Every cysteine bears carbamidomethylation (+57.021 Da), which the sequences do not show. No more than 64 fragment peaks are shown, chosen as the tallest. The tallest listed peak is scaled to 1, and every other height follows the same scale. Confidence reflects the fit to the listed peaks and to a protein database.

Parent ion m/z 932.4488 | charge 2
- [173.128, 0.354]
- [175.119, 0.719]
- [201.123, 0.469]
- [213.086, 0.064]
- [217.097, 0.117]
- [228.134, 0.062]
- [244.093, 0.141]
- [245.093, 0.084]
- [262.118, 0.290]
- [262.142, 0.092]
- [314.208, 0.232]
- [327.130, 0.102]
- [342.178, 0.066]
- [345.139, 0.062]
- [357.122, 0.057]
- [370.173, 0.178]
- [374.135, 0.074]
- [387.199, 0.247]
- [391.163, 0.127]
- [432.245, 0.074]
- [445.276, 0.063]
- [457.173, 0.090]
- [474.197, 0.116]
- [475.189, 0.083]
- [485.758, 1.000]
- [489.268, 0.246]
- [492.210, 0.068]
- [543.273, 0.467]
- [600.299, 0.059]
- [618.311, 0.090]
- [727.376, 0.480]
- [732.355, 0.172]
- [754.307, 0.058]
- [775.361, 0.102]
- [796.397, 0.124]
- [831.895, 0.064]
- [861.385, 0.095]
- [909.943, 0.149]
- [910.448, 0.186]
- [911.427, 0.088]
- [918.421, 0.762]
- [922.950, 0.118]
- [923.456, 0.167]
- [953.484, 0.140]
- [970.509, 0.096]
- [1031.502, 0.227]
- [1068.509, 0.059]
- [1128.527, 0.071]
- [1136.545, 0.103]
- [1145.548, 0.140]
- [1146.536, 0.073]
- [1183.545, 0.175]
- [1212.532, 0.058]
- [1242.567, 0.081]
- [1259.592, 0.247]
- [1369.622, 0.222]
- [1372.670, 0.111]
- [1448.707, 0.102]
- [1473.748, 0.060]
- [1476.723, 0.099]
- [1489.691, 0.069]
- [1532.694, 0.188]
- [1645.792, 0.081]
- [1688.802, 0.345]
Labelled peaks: 262.142 (y(2) +DK) | 432.245 (y(4) +GI) | 489.268 (y(5) +G) | 618.311 (y(6) +E) | 732.355 (y(7) +N) | 918.421 (y(9) +GE) | 1031.502 (y(10) +I) | 1145.548 (y(11) +N) | 1259.592 (y(12) +N) | 1372.670 (y(13) +L) | 262.118 (b(2) +FN) | 391.163 (b(3) +E) | 492.210 (b(4) +T) | 600.299 (y(6)-H2O) | 1128.527 (y(11)-NH3) | 1242.567 (y(12)-NH3) | 245.093 (b(2)-NH3) | 374.135 (b(3)-NH3) | 474.197 (b(4)-H2O) | 475.189 (b(4)-NH3) | 228.134 (int(GGI)) | 244.093 (int(EGG)) | 327.130 (int(NET-H2O)) | 342.178 (int(LNN)) | 345.139 (int(NET))
Proposed sequence: FNETLNNIGENEGGIDK [highly likely]
Molecular formula: C78H122N22O31 | Mass error: +9.9 ppm | Intensity explained: 33% | Backbone bonds with an ion: 12 of 16 | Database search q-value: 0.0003 | Protein: 1,4-alpha-glucan-branching enzyme (GBE1, A0A6J2C434) | Position in protein: 49-65 | Taxon: Zalophus californianus | Precursor neutral mass: 1862.883 Da | Order not shown by the fragments: F1-N2, G9-E10, G14-I15, D16-K17

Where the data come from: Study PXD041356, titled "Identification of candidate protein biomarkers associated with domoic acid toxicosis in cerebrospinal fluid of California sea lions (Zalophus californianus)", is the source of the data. Source species: Zalophus californianus. Conditions of this sample: material: cerebrospinal fluid; setting: stranded animals in rehabilitation, collected post-mortem. Digestion of the proteins employed trypsin. Spectra were acquired on Orbitrap Fusion Lumos.